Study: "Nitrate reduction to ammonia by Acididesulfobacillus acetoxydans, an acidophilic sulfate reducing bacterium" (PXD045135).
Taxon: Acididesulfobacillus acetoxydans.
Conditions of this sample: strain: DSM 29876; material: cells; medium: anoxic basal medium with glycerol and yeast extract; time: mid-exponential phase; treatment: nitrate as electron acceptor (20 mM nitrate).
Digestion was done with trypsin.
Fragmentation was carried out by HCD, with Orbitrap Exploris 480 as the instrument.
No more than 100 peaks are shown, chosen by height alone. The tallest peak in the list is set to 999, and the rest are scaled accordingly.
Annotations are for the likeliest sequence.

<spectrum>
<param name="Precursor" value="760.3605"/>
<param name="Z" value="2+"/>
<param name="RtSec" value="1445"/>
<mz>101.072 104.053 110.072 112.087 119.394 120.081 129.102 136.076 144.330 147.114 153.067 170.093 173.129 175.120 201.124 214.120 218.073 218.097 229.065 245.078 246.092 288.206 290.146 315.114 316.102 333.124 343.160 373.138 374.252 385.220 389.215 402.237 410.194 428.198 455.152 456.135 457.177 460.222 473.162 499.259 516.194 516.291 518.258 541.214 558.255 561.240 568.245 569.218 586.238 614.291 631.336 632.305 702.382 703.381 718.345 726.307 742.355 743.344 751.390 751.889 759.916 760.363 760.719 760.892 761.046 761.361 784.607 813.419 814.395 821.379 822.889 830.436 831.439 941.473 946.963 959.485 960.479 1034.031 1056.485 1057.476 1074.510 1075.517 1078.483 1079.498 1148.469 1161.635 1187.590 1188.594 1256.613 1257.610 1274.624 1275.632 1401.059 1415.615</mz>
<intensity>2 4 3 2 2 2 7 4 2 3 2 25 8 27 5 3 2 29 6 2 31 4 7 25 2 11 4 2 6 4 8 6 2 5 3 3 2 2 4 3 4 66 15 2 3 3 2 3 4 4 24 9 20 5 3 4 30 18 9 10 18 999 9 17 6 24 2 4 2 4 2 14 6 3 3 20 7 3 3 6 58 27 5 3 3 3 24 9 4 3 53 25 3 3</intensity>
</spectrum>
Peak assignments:
101.072	imm(Q)
104.053	imm(M)
112.087	imm(R-NH3)
173.129	SI-CO internal
175.120	y1
201.124	SI internal
218.097	a2
229.065	b2-NH3
245.078	DE internal
246.092	b2
290.146	y2
315.114	b3-H2O
333.124	b3
373.138	DEQ internal
389.215	y3
428.198	b4-H2O
518.258	y4
561.240	b5
631.336	y5
702.382	y6
703.381	y6 M+1
760.363	precursor^2
813.419	y7-NH3
830.436	y7
831.439	y7 M+1
941.473	y8-H2O
959.485	y8
1057.476	y9-NH3
1074.510	y9
1075.517	y9 M+1
1187.590	y10
1188.594	y10 M+1
1256.613	y11-H2O
1257.610	y11-H2O M+1
1274.624	y11
1275.632	y11 M+1
Shortlist:
  NMSIDEQALEVDR	99%
Modifications: none
Calculated monoisotopic mass: 1518.6984 Da
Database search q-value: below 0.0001